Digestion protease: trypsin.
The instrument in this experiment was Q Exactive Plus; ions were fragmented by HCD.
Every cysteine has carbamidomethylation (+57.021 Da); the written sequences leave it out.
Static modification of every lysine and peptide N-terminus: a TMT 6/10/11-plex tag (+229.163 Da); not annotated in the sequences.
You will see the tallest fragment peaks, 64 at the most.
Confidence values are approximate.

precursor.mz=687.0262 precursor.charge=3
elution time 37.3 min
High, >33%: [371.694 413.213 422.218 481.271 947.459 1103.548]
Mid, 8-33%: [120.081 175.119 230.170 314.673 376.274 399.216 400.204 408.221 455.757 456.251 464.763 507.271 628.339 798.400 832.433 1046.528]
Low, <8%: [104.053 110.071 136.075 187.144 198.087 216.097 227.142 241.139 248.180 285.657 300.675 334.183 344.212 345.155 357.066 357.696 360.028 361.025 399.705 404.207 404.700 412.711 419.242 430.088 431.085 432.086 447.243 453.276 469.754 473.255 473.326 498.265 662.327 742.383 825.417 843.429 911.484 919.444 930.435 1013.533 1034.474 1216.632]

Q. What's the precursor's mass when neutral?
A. 2058.057 Da, the result of (m/z minus 1.00728) times 3.

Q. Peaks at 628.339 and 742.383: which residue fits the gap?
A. Delta = 114.044; match: asparagine (N) (residue mass 114.043).

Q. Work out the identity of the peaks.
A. 104.053 imm M | 110.071 imm H | 120.081 imm F | 175.119 y1 | 198.087 internal-NT-H2O | 216.097 internal-NT | 230.170 tag ion | 241.139 b2²⁺ | 314.673 b3²⁺ | 344.212 b1 | 371.694 b4²⁺ | 413.213 b5-H2O²⁺ | 419.242 y3 | 422.218 b5²⁺ | 453.276 a2 | 469.754 b6-H2O²⁺ | 481.271 b2 | 498.265 b7-H2O²⁺ | 507.271 b7²⁺ | 628.339 b3 | 662.327 y5 | 742.383 b4 | 825.417 b5-H2O | 832.433 y7 | 843.429 b5 | 930.435 y8-NH3 | 947.459 y8 | 1013.533 b7 | 1046.528 y9 | 1103.548 y10 | 1216.632 y11

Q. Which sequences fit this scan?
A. NHFNTIGVN[Deamidated]GINEMIR
ID confidence: confident, 99%

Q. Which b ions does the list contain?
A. b1, b2, b3, b4, b5 and b7.